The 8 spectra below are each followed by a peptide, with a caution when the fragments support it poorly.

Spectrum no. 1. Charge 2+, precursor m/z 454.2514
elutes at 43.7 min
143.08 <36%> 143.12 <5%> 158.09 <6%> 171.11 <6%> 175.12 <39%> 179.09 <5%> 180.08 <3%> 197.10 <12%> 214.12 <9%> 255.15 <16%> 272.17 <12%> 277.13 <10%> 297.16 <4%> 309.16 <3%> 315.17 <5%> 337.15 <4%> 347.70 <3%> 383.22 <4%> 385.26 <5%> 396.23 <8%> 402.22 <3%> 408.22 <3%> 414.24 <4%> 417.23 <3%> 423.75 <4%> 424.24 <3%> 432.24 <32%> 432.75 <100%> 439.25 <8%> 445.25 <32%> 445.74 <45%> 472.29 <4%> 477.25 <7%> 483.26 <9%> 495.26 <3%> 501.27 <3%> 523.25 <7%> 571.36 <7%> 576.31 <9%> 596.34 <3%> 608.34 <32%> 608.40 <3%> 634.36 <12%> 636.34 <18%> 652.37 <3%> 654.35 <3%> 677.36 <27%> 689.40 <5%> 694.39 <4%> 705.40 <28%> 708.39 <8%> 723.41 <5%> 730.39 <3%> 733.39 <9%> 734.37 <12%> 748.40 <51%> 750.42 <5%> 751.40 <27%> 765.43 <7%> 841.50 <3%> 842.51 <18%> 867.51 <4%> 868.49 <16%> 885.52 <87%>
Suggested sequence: unknown

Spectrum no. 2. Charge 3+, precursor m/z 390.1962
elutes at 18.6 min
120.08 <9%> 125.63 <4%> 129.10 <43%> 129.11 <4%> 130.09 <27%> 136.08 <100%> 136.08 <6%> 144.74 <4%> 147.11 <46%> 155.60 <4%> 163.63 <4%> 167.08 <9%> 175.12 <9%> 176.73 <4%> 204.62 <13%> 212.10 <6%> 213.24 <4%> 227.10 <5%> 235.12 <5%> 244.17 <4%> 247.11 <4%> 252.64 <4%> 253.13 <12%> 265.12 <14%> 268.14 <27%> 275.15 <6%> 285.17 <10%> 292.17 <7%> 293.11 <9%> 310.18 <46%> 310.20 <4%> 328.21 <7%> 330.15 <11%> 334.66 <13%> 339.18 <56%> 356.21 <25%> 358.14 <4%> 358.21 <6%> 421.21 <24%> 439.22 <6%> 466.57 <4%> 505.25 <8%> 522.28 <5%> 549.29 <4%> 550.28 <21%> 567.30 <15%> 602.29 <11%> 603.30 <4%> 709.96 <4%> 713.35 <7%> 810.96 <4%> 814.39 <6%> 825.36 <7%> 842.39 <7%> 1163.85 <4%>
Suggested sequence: no reliable match

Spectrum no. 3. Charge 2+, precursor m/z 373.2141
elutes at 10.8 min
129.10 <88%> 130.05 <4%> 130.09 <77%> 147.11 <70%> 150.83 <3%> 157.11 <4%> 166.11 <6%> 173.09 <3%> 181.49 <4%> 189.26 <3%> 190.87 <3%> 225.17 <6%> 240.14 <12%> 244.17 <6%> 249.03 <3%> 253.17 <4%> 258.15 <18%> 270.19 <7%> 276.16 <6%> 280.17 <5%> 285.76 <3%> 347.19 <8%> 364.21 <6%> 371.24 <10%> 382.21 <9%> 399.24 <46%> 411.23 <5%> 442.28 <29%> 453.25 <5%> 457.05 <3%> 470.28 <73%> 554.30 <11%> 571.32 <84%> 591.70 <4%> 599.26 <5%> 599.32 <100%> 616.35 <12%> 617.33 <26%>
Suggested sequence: not identified

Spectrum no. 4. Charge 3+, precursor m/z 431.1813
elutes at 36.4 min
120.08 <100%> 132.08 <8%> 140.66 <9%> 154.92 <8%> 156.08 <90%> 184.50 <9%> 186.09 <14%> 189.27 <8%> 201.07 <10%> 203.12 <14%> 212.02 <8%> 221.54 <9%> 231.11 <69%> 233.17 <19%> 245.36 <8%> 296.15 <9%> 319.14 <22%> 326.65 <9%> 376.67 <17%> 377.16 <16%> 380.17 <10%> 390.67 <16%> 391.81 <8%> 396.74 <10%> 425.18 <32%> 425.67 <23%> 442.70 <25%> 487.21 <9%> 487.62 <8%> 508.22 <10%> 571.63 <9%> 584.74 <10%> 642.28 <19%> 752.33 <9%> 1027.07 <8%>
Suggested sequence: no reliable match

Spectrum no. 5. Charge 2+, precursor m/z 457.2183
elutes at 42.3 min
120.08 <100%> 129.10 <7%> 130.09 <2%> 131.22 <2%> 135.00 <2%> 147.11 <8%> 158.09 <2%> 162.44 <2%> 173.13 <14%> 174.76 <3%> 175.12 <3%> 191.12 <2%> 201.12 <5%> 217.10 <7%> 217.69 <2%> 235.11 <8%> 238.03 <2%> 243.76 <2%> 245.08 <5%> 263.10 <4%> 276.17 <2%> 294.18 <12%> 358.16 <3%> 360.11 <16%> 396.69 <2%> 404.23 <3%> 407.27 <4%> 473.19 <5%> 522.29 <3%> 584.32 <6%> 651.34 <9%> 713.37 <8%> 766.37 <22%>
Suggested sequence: FDEDLFK (95%)
Chemical formula: C43H60N8O14 | Precursor error: -0.9 ppm | Backbone bonds with an ion: 6 of 6 | Order taken from the database: none
Identified fragments: 147.11 -> y(1) | 294.18 -> y(2) | 407.27 -> y(3) | 522.29 -> y(4) | 651.34 -> y(5) | 766.37 -> y(6) | 263.10 -> b(2) | 129.10 -> y(1)-H2O | 130.09 -> y(1)-NH3 | 276.17 -> y(2)-H2O | 235.11 -> a(2) | 245.08 -> int(DE) | 358.16 -> int(EDL) | 360.11 -> int(DED) | 473.19 -> int(DEDL) | 120.08 -> immonium F

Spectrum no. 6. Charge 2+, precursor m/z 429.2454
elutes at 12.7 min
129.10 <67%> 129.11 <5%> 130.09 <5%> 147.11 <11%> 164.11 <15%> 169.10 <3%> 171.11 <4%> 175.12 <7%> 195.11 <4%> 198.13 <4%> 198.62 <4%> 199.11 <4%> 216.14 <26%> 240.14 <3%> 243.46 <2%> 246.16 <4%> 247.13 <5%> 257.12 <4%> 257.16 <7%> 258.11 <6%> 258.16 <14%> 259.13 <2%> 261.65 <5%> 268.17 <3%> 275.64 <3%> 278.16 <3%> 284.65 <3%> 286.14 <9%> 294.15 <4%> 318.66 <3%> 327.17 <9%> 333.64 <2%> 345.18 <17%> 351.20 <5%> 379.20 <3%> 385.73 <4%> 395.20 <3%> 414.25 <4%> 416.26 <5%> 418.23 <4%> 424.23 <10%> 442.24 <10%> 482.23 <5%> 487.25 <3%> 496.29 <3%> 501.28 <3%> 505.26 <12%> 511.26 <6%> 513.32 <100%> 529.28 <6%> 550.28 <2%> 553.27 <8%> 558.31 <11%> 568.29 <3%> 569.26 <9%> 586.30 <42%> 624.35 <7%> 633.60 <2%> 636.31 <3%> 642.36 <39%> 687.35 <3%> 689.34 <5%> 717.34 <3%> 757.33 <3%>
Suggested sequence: SKEPAVAR (95%)
Chemical formula: C36H64N12O12 | Precursor error: -0.5 ppm | Backbone bonds with an ion: 6 of 7 | Order taken from the database: A5-V6
Identified fragments: 175.12 -> y(1) | 246.16 -> y(2) | 416.26 -> y(4) | 513.32 -> y(5) | 257.16 -> y(5)^2+ | 642.36 -> y(6) | 385.73 -> y(7)^2+ | 216.14 -> b(2) | 345.18 -> b(3) | 496.29 -> y(5)-NH3 | 624.35 -> y(6)-H2O | 198.13 -> b(2)-H2O | 199.11 -> b(2)-NH3 | 327.17 -> b(3)-H2O | 169.10 -> int(PA) | 171.11 -> int(AV) | 268.17 -> int(PAV)

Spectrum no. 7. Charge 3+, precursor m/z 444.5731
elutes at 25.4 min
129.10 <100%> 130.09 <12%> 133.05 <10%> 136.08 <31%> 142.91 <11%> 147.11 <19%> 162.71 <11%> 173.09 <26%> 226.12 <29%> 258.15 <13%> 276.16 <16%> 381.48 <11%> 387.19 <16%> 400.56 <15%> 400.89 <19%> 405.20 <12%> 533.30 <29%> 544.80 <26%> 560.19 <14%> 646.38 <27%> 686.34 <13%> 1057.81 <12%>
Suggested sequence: DKAEELLKEEK (99%)
Chemical formula: C57H98N14O22 | Precursor error: -0.4 ppm | Backbone bonds with an ion: 6 of 10 | Order taken from the database: D1-K2, A3-L6
Identified fragments: 147.11 -> y(1) | 276.16 -> y(2) | 405.20 -> y(3) | 533.30 -> y(4) | 646.38 -> y(5) | 544.80 -> y(9)^2+ | 686.34 -> b(6) | 129.10 -> y(1)-H2O | 130.09 -> y(1)-NH3 | 258.15 -> y(2)-H2O | 387.19 -> y(3)-H2O | 226.12 -> b(2)-H2O

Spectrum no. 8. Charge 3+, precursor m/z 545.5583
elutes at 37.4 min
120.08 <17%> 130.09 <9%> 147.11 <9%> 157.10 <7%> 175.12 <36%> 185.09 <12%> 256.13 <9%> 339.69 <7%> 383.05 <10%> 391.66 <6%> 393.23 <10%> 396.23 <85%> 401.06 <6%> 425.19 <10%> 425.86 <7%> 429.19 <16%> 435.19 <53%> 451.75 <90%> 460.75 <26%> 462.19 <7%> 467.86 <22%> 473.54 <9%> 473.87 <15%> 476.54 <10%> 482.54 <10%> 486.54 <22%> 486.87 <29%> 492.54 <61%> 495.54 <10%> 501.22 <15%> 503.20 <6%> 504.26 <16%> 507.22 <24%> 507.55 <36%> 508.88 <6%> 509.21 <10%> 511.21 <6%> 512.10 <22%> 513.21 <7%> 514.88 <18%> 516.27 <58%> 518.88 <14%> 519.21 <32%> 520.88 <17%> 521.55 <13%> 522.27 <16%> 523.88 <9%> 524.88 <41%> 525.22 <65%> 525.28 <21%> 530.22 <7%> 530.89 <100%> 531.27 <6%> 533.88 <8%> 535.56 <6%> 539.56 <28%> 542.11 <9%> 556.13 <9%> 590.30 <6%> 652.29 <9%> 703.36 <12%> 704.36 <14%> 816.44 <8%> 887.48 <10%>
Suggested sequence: no peptide assigned

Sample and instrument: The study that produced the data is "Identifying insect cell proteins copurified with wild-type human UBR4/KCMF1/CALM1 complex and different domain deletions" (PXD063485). Organism(s): Trichoplusia ni. Sample conditions: strain: High Five cells; material: purified recombinant human UBR4/KCMF1/CALM1 complex with copurified insect proteins; extract: HisTrap affinity and size-exclusion purification. Protein digestion was performed with trypsin. Data were collected with HCD fragmentation on Orbitrap Exploris 480.